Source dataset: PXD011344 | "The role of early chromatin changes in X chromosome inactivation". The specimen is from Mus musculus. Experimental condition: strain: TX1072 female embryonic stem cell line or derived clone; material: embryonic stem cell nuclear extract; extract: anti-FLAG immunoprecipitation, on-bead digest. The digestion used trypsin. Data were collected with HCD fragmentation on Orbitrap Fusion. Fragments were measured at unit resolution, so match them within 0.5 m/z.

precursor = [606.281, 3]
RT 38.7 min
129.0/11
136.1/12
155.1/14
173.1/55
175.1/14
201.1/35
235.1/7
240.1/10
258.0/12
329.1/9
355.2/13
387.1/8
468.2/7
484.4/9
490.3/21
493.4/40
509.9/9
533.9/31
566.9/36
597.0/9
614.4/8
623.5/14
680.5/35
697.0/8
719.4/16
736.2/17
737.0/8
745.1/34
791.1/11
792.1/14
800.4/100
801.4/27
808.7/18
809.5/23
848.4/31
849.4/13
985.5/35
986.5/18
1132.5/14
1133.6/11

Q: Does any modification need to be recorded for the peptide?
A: Modifications to report: none.

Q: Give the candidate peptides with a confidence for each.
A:
#1 AEQENLFHENDCIVR: 0.99

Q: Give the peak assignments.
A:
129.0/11 [none]
136.1/12 [none]
155.1/14 [none]
173.1/55 [a2]
175.1/14 [y1]
201.1/35 [b2]
235.1/7 [none]
240.1/10 [none]
258.0/12 [none]
329.1/9 [b3]
355.2/13 [none]
387.1/8 [y3]
468.2/7 [none]
484.4/9 [y8-H2O++]
490.3/21 [y4]
493.4/40 [y8++]
509.9/9 [none]
533.9/31 [none]
566.9/36 [y9++]
597.0/9 [none]
614.4/8 [y10-H2O++]
623.5/14 [y10++]
680.5/35 [y11++]
697.0/8 [none]
719.4/16 [y6]
736.2/17 [none]
737.0/8 [none]
745.1/34 [y12++]
791.1/11 [none]
792.1/14 [none]
800.4/100 [none]
801.4/27 [none]
808.7/18 [y13++]
809.5/23 [none]
848.4/31 [y7]
849.4/13 [y7 isotope]
985.5/35 [y8]
986.5/18 [y8 isotope]
1132.5/14 [y9]
1133.6/11 [y9 isotope]

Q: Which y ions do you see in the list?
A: y1, y3, y4, y6, y7, y8, y9, y10, y11, y12 and y13.